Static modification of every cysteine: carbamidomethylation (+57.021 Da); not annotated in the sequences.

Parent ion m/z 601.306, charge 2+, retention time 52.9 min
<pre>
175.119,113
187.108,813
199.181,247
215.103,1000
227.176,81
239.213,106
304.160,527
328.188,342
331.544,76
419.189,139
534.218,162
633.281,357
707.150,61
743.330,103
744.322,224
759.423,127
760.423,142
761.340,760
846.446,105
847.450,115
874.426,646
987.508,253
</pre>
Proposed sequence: DVLLQVDDER [99%]
Elemental formula: C50H84N14O20; Theoretical neutral mass: 1200.5986 Da; Share of listed intensity explained: 89%; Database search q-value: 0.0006; Taxon: Homo sapiens; Order not fixed by the main ion series: D1-V2
Ion assignments:
215.103	b_2+
187.108	a_2+
761.340	y_6+
874.426	y_7+
304.160	y_2+
633.281	y_5+
328.188	b_3+
987.508	y_8+
199.181	int LL-CO
744.322	y_6-NH3+
534.218	y_4+
419.189	y_3+
175.119	y_1+
743.330	y_6-H2O+
227.176	int LL

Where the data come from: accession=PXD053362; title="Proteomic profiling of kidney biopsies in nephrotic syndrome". Organism(s): Homo sapiens. Proteolytic enzyme: trypsin. The instrument in this experiment was Orbitrap Exploris 480; ions were fragmented by HCD.